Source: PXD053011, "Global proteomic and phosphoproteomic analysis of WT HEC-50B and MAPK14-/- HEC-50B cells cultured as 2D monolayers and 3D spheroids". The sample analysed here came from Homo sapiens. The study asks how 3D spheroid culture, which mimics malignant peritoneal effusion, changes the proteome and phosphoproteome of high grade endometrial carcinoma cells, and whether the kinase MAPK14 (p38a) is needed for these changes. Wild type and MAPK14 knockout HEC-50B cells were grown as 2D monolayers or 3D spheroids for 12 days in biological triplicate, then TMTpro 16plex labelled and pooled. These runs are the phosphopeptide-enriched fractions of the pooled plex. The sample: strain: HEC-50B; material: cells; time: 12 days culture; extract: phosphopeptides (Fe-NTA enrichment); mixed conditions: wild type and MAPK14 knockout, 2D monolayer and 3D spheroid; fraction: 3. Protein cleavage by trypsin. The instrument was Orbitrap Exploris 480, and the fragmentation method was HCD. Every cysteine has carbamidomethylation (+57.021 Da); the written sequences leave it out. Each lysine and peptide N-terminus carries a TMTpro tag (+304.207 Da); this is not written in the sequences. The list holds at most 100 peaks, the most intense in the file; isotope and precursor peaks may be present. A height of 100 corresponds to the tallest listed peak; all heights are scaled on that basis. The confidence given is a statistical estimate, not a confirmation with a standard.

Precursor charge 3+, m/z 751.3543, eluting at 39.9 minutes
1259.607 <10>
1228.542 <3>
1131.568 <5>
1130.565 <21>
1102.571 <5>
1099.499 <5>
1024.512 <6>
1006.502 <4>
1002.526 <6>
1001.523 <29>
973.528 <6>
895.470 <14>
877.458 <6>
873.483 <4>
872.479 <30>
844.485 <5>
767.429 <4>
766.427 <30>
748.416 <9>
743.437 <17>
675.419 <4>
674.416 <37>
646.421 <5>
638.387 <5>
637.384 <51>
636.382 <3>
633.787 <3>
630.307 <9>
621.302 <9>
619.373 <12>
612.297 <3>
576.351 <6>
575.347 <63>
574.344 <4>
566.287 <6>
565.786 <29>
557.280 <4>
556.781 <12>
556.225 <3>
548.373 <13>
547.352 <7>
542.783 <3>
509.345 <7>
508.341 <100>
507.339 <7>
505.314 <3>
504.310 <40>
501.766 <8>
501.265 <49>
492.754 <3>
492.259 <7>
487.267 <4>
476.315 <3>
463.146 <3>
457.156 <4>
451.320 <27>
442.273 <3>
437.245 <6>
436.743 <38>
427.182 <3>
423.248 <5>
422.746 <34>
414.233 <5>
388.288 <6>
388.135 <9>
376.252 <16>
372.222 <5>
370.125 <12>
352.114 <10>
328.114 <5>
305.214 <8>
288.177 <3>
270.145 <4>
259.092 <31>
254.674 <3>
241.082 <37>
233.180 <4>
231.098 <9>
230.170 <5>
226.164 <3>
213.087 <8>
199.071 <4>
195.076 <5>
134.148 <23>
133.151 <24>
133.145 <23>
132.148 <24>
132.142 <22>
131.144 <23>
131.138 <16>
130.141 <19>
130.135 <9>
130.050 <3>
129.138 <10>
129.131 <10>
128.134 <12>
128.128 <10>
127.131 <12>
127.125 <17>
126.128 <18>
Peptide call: AQAVS[+79.9663]EEEEEEEGK
P(correct): 0.99
Molecular formula: C78[13C]14H149N18[15N]4O40P
Mass error: +0.9 ppm
Explained intensity: 73%
Taxon: Homo sapiens
Neutral mass: 2251.041 Da
Fragment matches: y2 at 508.341, b3 at 575.347, y3 at 637.384, b2 at 504.310, b4 at 674.416, internal EE-18 at 241.082, internal EE at 259.092, y4 at 766.427, b6-98 at 872.479, b7-98 at 1001.523, y1 at 451.320, tag reporter at 132.148, tag reporter at 133.151, tag reporter at 134.148, tag reporter at 131.144, tag reporter at 133.145, tag reporter at 132.142, b8-98 at 1130.565, tag reporter at 130.141, tag reporter at 126.128, b5-98 at 743.437, tag reporter at 127.125, b1 at 376.252, tag reporter at 131.138, y5 at 895.470, tag reporter at 127.131, tag reporter at 128.134, internal EEE-18 at 370.125, y3-18 at 619.373, tag reporter at 129.138, tag reporter at 129.131, tag reporter at 128.128, b9-98 at 1259.607, y4-18 at 748.416, internal EEE at 388.135, internal EE-28 at 231.098, tag reporter at 130.135, tag ion at 305.214, y2 M+1 at 509.345, a3 at 547.352, y5-18 at 877.458, y6 at 1024.512, b7-98 M+1 at 1002.526, b3 M+1 at 576.351, b7 at 1099.499, y3 M+1 at 638.387, b8-98 M+1 at 1131.568, a4 at 646.421, b6-98 M+1 at 873.483, b4 M+1 at 675.419, y6-18 at 1006.502, y4 M+1 at 767.429, y2^2+ at 254.674, b8 at 1228.542, a2 at 476.315, b2 M+1 at 505.314, y1^2+ at 226.164